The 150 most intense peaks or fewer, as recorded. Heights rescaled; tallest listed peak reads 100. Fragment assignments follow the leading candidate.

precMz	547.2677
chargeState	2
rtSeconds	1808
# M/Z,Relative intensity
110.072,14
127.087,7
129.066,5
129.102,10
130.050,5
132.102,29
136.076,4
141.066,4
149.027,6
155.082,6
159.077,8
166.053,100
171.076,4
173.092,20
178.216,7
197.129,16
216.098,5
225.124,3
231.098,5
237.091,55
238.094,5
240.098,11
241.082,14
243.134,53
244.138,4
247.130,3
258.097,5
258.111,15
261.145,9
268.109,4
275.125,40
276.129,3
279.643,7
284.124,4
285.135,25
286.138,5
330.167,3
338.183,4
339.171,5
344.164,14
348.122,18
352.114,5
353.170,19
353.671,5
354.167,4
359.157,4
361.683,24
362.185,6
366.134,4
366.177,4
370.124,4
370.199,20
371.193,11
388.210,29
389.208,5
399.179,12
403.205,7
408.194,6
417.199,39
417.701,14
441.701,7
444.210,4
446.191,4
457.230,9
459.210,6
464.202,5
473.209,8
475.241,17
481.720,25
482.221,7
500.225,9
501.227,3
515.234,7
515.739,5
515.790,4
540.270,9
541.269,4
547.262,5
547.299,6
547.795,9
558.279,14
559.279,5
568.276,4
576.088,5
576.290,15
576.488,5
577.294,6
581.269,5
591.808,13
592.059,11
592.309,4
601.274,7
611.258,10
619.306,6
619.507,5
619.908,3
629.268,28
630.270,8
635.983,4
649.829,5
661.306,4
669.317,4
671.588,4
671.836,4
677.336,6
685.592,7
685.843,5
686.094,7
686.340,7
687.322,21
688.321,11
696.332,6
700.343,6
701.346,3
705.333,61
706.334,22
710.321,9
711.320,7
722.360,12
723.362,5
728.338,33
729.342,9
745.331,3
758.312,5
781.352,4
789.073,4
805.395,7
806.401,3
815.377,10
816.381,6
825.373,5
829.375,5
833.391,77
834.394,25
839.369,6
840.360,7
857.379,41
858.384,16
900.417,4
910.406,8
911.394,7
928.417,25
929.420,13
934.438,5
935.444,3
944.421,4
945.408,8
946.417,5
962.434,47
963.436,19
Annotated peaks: immonium H (110.072), y1 (132.102), TE internal (231.098), EQ-H2O internal (240.098), y2-H2O (243.134), y2-H2O M+1 (244.138), a2 (247.130), EQ internal (258.111), y2 (261.145), b2 (275.125), b2 M+1 (276.129), b5-H2O++ (279.643), HIS internal (338.183), b6-H2O++ (344.164), b6++ (353.170), b6++ M+1 (353.671), TEQ internal (359.157), b3-H2O (370.199), y3-H2O (371.193), b3 (388.210), y3 (389.208), b7-H2O++ (408.194), b7++ (417.199), b7++ M+1 (417.701), STEQ internal (446.191), b4-H2O (457.230), b8-NH3++ (473.209), b4 (475.241), b8++ (481.720), b8++ M+1 (482.221), b5-H2O (558.279), b5-H2O M+1 (559.279), b5 (576.290), b5 M+1 (577.294), a6 (677.336), b6-H2O (687.322), b6-H2O M+1 (688.321), b6 (705.333), b6 M+1 (706.334), a7 (805.395), a7 M+1 (806.401), b7-H2O (815.377), b7-H2O M+1 (816.381), b7 (833.391), b7 M+1 (834.394), a8 (934.438), a8 M+1 (935.444), b8-H2O (944.421), b8-NH3 (945.408), b8-NH3 M+1 (946.417), b8 (962.434), b8 M+1 (963.436)
Potential peptides:
#1 HHISTEQEI [99%]
Mods: none
Error: +0.8 ppm
Explained intensity: 47%
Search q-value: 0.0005
Source protein: UPF0489 protein C5orf22 (C5orf22, Q49AR2)
Location: 368-376
Taxon: Homo sapiens
Measured neutral mass: 1092.521 Da
Residues the ladder does not order: none
Likely also present: FHNTEVEAM[Oxidation], 2+, precursor 547.24. Ions: y1 (166.053), y2 (237.091), b2 (285.135), y3 (366.134), b3 (399.179), b4 (500.225), b5 (629.268), b6 (728.338), b7 (857.379), b8 (928.417)

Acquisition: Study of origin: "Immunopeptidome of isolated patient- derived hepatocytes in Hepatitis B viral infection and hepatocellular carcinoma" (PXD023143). The specimen is from Homo sapiens. Sample conditions: extract: HLA-I bound peptides (immunoprecipitation). Take into account that no protease digestion was applied to these peptides. Spectra were acquired by HCD fragmentation; the instrument was Orbitrap Fusion Lumos.